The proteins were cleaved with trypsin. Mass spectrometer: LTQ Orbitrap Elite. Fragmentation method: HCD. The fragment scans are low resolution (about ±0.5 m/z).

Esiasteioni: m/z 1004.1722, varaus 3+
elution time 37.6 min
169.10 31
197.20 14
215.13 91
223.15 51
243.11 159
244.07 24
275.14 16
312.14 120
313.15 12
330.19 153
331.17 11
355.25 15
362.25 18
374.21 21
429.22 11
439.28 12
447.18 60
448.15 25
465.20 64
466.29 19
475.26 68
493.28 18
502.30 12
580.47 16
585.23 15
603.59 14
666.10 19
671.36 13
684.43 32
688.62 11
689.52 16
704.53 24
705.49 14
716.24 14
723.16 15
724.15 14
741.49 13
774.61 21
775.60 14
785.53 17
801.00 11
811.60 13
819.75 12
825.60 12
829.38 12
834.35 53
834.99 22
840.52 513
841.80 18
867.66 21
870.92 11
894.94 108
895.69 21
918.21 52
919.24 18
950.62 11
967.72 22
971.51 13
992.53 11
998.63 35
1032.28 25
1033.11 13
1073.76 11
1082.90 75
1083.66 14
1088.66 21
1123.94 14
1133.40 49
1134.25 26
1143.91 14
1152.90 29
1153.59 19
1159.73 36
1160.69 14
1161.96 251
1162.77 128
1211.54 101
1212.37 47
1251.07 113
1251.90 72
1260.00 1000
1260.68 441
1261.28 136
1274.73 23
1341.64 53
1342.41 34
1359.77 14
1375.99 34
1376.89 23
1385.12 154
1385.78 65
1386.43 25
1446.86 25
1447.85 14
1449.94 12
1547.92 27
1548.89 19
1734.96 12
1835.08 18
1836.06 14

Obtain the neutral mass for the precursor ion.
3009.495 Da, from (m/z − 1.00728) × 3.

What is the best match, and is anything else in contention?
LESYPVGTTEVTWTATDANGNVTTKVQK (near certain)

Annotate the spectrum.
1260.00 -> y24++, 840.52 -> y24+++, 1260.68 -> b12-NH3+, 1161.96 -> y22++, 243.11 -> b2+, 1385.12 -> y26++, 330.19 -> b3+, 312.14 -> b3-H2O+, 1251.07 -> y24-H2O++ or y24-NH3++, 894.94 -> y25+++, 1211.54 -> y23++, 215.13 -> a2+, 1082.90 -> y20++, 475.26 -> b4-H2O+, 465.20 -> a4+, 1341.64 -> y25++, 1133.40 -> y21++, 1159.73 -> y11+, 1547.92 -> y15+, 1446.86 -> y14+, 1032.28 -> y19++, 704.53 -> y6+, 1274.73 -> y12+, 967.72 -> y18++, 374.21 -> y3+, 867.66 -> y16++, 1088.66 -> y10+, 1548.89 -> y15+ isotope, 705.49 -> y6+ isotope, 1447.85 -> y14+ isotope, 1160.69 -> y11+ isotope

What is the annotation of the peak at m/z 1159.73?
m/z: 1159.73 | Ion: y11+ | Description: the last 11 residues (ANGNVTTKVQK), charge 1+

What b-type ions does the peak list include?
b2 and b3.

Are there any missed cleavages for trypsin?
1 in total, after K25.